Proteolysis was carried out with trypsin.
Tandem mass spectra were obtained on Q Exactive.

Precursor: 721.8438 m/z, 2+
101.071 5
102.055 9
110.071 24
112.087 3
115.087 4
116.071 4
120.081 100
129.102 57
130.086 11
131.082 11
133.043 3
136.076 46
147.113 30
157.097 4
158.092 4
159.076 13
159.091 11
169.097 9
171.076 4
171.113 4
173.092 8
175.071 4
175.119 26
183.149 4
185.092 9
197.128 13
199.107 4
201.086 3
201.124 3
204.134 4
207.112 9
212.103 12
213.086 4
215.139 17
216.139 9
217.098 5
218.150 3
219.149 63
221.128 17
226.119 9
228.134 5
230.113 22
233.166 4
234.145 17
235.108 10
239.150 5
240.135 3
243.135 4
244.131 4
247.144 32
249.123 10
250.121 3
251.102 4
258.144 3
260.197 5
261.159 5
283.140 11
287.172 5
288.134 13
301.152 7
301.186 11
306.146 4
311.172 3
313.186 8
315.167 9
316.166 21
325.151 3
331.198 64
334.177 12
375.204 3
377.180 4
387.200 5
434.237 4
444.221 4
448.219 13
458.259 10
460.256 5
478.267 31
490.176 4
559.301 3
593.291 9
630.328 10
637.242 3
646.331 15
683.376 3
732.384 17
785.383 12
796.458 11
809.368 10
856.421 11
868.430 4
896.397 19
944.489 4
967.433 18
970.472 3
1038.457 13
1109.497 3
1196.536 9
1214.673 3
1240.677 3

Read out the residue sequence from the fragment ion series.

The neutral mass of the precursor (m/z 721.8438, 2+) is 1441.673 Da.

Starting from water plus a proton (19.018), the y series reads from the C-terminus:
y1 147.113: +128.095 = K
y2 234.145: +87.032 = S
y3 331.198: +97.053 = P
y4 478.267: +147.069 = F
y5 593.291: +115.024 = D
y7 809.368: +216.077 = possibly D + T, or E + S
y8 896.397: +87.029 = S
y9 967.433: +71.036 = A
y10 1038.457: +71.024 = A
y11 1109.497: +71.040 = A
y12 1196.536: +87.039 = S
From the last y ion up to MH+: 246.14 = possibly F + V

The b ions, taken from the N-terminus, build up from a proton (1.007):
b2 247.144: +246.137 = possibly F + V
b3 334.177: +87.033 = S

These steps get as far as (246.137 Da)SAAAS(216.077 Da)DFPSK, leaving the gaps open.

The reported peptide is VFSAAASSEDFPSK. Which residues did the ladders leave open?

246.137 = VF (calculated 246.137)
216.077 = SE (calculated 216.075)
Calculated mass 1441.673 Da; observed 1441.673 Da.

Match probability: 99%
Peaks accounted for:
m/z 102.055: E immonium
m/z 120.081: F immonium
m/z 129.102: y1-H2O
m/z 130.086: y1-NH3
m/z 131.082: SA-CO internal
m/z 147.113: y1
m/z 157.097: PS-CO internal
m/z 159.076: SA internal
m/z 175.071: SS internal
m/z 185.092: PS internal
m/z 207.112: FS-CO internal
m/z 212.103: SAA-H2O internal
m/z 217.098: FS-H2O internal
m/z 219.149: a2
m/z 230.113: SAA internal
m/z 234.145: y2
m/z 235.108: FS internal
m/z 247.144: b2
m/z 288.134: FSA-H2O internal
m/z 301.152: SAAA internal
m/z 306.146: FSA internal
m/z 313.186: y3-H2O
m/z 316.166: b3-H2O
m/z 331.198: y3
m/z 334.177: b3
m/z 377.180: FSAA internal
m/z 387.200: b4-H2O
m/z 460.256: y4-H2O
m/z 478.267: y4
m/z 593.291: y5
m/z 809.368: y7
m/z 896.397: y8
m/z 967.433: y9
m/z 1038.457: y10
m/z 1109.497: y11
m/z 1196.536: y12